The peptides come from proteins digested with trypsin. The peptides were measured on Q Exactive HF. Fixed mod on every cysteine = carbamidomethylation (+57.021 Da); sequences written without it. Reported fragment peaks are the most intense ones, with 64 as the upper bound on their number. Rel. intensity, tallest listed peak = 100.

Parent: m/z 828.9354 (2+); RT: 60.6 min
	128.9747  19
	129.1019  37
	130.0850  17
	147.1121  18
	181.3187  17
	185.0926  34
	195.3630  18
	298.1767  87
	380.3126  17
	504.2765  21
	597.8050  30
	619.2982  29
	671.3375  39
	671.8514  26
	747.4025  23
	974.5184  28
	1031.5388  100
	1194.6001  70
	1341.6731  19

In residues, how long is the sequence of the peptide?
The peptide has 16 residues.

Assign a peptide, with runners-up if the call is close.
TTLFYGGGIKDANTAK [secure, 99%]

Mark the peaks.
y1-18 129.1019
y1-17 130.0850
y1 147.1121
b2-18 185.0926
b3-18 298.1767
y5 504.2765
y12^2+ 597.8050
y6 619.2982
y13^2+ 671.3375
y7 747.4025
y10 974.5184
y11 1031.5388
y12 1194.6001
y13 1341.6731